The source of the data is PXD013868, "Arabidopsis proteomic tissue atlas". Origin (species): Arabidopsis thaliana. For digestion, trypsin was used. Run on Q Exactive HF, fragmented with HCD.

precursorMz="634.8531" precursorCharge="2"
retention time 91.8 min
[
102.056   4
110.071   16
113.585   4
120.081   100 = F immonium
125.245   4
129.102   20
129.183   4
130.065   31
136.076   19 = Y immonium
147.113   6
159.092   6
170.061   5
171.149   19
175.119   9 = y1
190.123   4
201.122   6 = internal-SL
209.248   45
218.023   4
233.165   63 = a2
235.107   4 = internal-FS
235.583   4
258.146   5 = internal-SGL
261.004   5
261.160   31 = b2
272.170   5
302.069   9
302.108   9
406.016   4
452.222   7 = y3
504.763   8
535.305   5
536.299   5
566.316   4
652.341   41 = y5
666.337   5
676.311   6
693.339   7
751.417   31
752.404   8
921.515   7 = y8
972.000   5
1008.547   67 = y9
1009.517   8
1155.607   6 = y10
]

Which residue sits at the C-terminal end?
Arginine, R.

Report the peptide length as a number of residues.
It has 11 residues.

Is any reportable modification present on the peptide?
No reportable modification.

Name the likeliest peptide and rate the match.
LFSGLVSLYNR - 99%

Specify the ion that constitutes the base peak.
m/z 120.081 is identified as F immonium, representing the immonium ion of phenylalanine.

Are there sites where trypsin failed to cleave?
No missed sites.

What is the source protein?
At4g10100 (At4g10110, Q8GW25), residues 67 to 77 (not unique: other genes encoding it, 3).